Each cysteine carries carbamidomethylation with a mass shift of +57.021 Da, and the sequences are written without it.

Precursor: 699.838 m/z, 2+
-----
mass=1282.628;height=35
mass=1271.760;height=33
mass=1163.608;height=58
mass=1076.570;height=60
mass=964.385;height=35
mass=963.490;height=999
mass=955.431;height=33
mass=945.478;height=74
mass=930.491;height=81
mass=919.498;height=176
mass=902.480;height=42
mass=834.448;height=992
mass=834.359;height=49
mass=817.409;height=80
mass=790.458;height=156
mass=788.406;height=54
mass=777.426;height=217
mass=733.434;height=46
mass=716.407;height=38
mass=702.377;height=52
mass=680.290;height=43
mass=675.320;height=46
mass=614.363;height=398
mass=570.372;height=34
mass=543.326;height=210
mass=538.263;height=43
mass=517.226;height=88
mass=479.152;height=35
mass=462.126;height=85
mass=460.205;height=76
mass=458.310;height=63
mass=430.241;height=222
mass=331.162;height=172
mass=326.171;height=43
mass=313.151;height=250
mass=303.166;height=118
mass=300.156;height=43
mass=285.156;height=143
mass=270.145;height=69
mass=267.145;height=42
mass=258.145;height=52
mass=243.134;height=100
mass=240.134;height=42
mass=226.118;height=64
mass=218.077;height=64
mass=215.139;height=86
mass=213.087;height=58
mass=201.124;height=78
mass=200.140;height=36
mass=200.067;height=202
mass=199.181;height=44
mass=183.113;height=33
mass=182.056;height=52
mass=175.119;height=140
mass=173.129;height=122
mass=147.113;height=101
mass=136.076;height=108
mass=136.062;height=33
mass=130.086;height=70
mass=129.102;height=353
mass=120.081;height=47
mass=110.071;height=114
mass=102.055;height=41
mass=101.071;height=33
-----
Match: none found
Observed mass: 1397.661 Da

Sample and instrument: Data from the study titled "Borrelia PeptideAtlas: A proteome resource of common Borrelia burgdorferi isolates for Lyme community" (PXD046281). Source organism: Borreliella burgdorferi. Conditions of this sample: run type: fraction series; strain: B31-5A4; extract: total proteome, high pH reversed-phase fractionation; fraction: fraction 3.